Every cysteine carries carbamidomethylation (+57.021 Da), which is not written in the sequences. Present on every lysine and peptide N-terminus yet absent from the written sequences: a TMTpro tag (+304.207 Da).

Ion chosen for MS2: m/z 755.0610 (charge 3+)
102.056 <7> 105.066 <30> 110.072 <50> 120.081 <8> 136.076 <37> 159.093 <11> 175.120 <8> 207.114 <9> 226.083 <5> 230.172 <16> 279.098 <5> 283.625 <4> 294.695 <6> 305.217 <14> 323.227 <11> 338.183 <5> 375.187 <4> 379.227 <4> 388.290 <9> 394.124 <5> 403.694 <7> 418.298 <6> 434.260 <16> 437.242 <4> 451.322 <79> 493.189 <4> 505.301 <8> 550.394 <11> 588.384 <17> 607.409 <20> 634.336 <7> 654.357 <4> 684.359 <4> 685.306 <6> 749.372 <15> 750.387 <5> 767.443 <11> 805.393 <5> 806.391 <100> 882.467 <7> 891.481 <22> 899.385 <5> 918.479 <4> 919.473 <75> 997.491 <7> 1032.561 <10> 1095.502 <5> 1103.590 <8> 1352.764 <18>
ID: EAEDGIIAYDDCGVK
Match confidence: probable
Mods: only the fixed ones; Theoretical neutral mass: 2262.1335 Da; Error: +12.2 ppm; Intensity explained: 63%; Bond coverage: 14 of 14; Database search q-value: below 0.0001; Source protein: Cold shock domain-containing protein E1 (Csde1, Q91W50); Protein positions: 453-467; Observed mass: 2262.161 Da; Residues the ladder does not order: none
Peak annotations:
mz,ion
451.32,y1
550.39,y2
607.41,y3
767.44,y4
882.47,y5
997.49,y6
434.26,b1
505.30,b2
634.34,b3
749.37,b4
806.39,b5
919.47,b6
1032.56,b7
1103.59,b8
891.48,a6
279.10,int(YD)
394.12,int(YDD)
102.06,Imm-E
136.08,Imm-Y
305.22,tag ion

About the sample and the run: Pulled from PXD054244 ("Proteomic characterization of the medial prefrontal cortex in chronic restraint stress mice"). The specimen is from Mus musculus. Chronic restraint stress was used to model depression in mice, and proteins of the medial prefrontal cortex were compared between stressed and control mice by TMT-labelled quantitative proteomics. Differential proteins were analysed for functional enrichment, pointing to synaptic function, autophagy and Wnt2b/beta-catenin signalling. Sample conditions: material: medial prefrontal cortex. Proteolysis was carried out with trypsin. MS/MS acquired on Orbitrap Fusion Lumos.